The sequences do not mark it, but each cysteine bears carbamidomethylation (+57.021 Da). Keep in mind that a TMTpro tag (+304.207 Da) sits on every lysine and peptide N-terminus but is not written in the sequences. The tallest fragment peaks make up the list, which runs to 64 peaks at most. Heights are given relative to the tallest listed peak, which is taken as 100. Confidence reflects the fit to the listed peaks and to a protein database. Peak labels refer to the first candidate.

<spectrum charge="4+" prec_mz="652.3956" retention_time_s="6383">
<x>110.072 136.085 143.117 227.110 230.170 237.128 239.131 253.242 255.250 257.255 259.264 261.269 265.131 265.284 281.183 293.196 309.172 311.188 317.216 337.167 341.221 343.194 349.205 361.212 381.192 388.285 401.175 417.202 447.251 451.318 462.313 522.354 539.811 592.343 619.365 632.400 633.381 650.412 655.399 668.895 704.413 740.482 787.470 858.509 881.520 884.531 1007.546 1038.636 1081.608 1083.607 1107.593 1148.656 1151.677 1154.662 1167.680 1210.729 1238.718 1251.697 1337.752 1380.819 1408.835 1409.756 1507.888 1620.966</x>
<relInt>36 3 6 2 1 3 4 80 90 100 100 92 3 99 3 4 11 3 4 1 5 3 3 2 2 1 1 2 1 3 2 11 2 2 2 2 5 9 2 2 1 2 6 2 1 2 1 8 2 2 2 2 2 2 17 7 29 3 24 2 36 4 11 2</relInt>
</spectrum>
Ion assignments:
110.07	immonium H
1238.72	b6+
1167.68	b5+
1507.89	b9+
522.35	y2+
650.41	y3+
1038.64	b4+
1210.73	a6+
787.47	y4+
633.38	y3-NH3+
451.32	y1+
858.51	y5+
1620.97	b10+
632.40	y3-H2O+
462.31	b3++
Proposed peptide: SKVDEAVAVLQAHQAK (99%)
Mods: only the fixed ones
Elemental formula: C97[13C]21H199N25[15N]6O33
Matched intensity: 17%
Backbone bonds with an ion: 11 of 15
Measured neutral mass: 2605.553 Da

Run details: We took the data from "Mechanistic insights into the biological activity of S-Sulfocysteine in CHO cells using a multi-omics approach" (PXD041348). The sample was obtained from Cricetulus griseus. The study examines how S-sulfocysteine, a cysteine derivative used in feeds, is taken up and metabolized by antibody-producing CHO-K1 GS cells during a fed-batch process. Cells fed cysteine or S-sulfocysteine were sampled over culture days for metabolomics and TMT-based proteomics. These runs are high-pH fractions of one TMT-multiplexed day-10 proteome sample. Conditions of this sample: run type: fraction series; strain: CHO-K1 GS; material: cells; extract: tryptic peptides, high pH reversed-phase fraction; fraction: fraction 4. enzyme=trypsin. Analysis was carried out on timsTOF Pro.